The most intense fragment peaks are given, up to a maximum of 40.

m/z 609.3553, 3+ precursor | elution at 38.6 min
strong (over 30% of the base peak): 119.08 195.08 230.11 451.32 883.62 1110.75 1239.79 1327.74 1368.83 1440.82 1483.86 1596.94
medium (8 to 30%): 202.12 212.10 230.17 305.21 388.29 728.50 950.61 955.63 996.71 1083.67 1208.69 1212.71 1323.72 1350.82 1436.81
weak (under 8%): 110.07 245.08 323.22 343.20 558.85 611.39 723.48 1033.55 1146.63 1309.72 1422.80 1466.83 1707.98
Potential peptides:
1. TQLDEENLK[TMTpro]K[TMTpro]: confident
Mods: a TMTpro tag on K9 and a TMTpro tag on K10 | Calculated monoisotopic mass: 1825.0442 Da | Mass error: -0.1 ppm | Explained intensity: 58% | Bonds covered: 8 of 9 | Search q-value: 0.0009 | Order not fixed by the main ion series: T1-Q2
Assigned peaks: 202.12 -> a2; 212.10 -> b2-H2O; 230.11 -> b2; 245.08 -> internal DE; 305.21 -> intact tag; 343.20 -> b3; 451.32 -> y1; 611.39 -> y5-H2O^2; 883.62 -> y2; 996.71 -> y3; 1110.75 -> y4; 1239.79 -> y5; 1350.82 -> y6-H2O; 1368.83 -> y6; 1466.83 -> y7-NH3; 1483.86 -> y7; 1596.94 -> y8; 1707.98 -> y9-NH3

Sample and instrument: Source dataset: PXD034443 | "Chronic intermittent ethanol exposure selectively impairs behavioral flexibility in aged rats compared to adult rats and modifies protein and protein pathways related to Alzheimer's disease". The sample was prepared from Rattus norvegicus. Sample conditions: material: hippocampus; time: young adult (8 weeks old at start); tmt mix: ethanol gavage and water gavage rats; fraction: 16. The digesting enzyme was trypsin. Recorded on Q Exactive HF.